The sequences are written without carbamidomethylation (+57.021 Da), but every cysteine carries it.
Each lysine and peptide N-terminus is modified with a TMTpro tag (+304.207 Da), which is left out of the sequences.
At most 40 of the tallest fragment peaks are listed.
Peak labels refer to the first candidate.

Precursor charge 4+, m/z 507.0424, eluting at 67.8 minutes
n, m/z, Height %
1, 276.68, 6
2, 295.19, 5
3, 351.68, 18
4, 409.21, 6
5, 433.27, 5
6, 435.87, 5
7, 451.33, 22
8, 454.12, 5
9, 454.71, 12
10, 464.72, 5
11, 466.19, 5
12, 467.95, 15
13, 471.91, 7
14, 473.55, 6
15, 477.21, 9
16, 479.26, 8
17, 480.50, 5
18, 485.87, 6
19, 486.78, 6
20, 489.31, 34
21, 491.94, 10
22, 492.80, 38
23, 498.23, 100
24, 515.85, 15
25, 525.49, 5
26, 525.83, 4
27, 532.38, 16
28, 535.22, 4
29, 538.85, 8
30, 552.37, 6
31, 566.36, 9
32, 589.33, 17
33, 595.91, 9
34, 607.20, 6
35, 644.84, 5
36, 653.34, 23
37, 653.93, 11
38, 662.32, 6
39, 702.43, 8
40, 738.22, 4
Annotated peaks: y1 +K = 451.33, y2 +T = 552.37, y2 2+ = 276.68, y7 2+ = 498.23, y10 2+ +DNV = 662.32, b3 +AGV = 532.38, b4 +G = 589.33, b5 +L = 702.43, b5 2+ = 351.68, b8 2+ +DNV = 515.85, y7-H2O 2+ = 489.31, y9-H2O 2+ = 595.91, y10-H2O 2+ = 653.34
Peptide call: AGVGLDNVDVSAATK
Probability: 99%
Modifications: only the fixed ones | Formula: C75[13C]14H151N19[15N]4O29 | Calculated mass: 2024.1399 Da | Error: +0.3 ppm | Share of listed intensity explained: 57% | Bonds covered: 6 of 14 | Protein match: D-3-phosphoglycerate dehydrogenase (KY5_5674, A0A291QGG2) | Residues: 77-91 | Species: Streptomyces formicae | Observed mass: 2024.140 Da

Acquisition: Source species: Streptomyces formicae. Protease for the digest: trypsin. Setup: Orbitrap Eclipse, CID. Fragments were measured at unit resolution, so match them within 0.5 m/z.